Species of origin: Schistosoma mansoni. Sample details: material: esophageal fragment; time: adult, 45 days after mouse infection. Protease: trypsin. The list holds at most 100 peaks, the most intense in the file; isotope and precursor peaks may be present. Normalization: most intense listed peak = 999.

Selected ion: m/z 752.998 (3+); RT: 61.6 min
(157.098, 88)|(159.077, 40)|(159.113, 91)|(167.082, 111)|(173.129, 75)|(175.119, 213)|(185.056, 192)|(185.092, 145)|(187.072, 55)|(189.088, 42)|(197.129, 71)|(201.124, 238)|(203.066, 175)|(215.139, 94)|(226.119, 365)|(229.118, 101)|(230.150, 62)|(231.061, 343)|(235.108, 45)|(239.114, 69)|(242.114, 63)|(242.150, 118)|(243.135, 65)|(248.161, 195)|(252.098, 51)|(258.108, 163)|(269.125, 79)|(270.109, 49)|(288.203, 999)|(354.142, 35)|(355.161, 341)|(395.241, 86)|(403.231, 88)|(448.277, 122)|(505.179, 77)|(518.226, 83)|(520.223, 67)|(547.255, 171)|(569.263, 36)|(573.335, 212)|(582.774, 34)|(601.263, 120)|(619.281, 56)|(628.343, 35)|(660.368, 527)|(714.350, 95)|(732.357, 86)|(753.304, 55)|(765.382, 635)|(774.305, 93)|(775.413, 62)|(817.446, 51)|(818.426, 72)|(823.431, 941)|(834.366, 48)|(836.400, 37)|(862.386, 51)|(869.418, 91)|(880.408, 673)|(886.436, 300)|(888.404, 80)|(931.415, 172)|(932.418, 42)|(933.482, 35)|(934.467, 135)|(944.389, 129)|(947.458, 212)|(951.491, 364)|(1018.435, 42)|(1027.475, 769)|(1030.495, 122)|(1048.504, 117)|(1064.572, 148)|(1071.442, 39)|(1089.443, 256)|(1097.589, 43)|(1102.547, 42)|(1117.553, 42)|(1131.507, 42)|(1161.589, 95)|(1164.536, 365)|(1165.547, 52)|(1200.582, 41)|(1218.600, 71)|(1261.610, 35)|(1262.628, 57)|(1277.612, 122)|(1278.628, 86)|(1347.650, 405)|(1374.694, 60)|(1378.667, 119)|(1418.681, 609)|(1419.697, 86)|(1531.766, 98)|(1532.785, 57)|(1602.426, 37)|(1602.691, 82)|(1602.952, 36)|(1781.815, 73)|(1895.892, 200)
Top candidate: DDMPQEYTLHFN(+0.98)GMESLTK
P(correct): 0.99
Could also be: n/a
Formula: C97H145N23O35S2
Calculated mass: 2255.9715 Da
Matched intensity: 29%
Measured neutral mass: 2255.972 Da
Peak identities: y2 +TK at 248.161 | y4 +SL at 448.277 | y7 +GME at 765.382 | y8 +N(+0.98) at 880.408 | y9 +F at 1027.475 | y10 +H at 1164.536 | y10++ at 582.774 | y11 +L at 1277.612 | y12 +T at 1378.667 | y16 at 1895.892 | b2 +DD at 231.061 | y2-H2O at 230.150 | y15-NH3 at 1781.815 | a2 at 203.066 | int PQE at 355.161 | int PQEY at 518.226 | int PQEYTL at 732.357 | y10 isotope at 1165.547